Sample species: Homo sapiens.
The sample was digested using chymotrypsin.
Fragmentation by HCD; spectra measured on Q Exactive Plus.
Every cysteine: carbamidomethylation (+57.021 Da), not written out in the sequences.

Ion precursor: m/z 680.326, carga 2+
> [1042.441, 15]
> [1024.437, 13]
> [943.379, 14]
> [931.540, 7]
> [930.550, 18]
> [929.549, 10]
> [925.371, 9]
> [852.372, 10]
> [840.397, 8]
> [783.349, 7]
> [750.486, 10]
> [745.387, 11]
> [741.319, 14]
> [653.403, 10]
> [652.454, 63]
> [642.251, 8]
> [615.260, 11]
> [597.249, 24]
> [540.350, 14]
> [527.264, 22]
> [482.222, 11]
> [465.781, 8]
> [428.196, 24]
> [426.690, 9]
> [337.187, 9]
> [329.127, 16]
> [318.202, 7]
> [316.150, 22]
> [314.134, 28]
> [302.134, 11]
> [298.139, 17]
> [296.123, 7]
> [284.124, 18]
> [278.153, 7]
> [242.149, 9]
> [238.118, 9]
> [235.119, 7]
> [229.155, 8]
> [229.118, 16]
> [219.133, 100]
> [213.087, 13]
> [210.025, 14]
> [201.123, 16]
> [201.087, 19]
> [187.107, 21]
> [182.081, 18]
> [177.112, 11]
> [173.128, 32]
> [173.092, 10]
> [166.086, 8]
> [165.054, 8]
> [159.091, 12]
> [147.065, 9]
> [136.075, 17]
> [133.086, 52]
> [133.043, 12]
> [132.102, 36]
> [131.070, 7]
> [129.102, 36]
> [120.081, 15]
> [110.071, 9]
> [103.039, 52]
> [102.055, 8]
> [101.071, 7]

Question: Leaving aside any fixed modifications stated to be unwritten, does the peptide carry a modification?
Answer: No, there is none to report.

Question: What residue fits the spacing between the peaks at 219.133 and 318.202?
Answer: The gap amounts to 99.069; the matching residue is valine (V) at residue mass 99.068.

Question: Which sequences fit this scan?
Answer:
  EATPDTPACVVSL, 0.99

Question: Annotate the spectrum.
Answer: 102.055 is a1; 132.102 is y1; 133.043 is immonium C(cam); 173.092 is a2; 201.087 is b2; 201.123 is y2-H2O; 219.133 is y2; 284.124 is b3-H2O; 296.123 is internal TPD-H2O; 302.134 is b3; 314.134 is internal TPD; 318.202 is y3; 329.127 is internal PAC; 428.196 is internal PACV; 482.222 is internal PDTPA; 527.264 is internal PACVV; 597.249 is b6-H2O; 615.260 is b6; 642.251 is internal PDTPAC; 745.387 is y7; 783.349 is b8; 925.371 is b9-H2O; 943.379 is b9; 1024.437 is b10-H2O; 1042.441 is b10

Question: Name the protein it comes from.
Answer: ATP-dependent 6-phosphofructokinase, platelet type (PFKP, Q01813), residues 335 to 347.

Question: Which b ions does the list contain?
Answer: b2, b3, b6, b8, b9 and b10.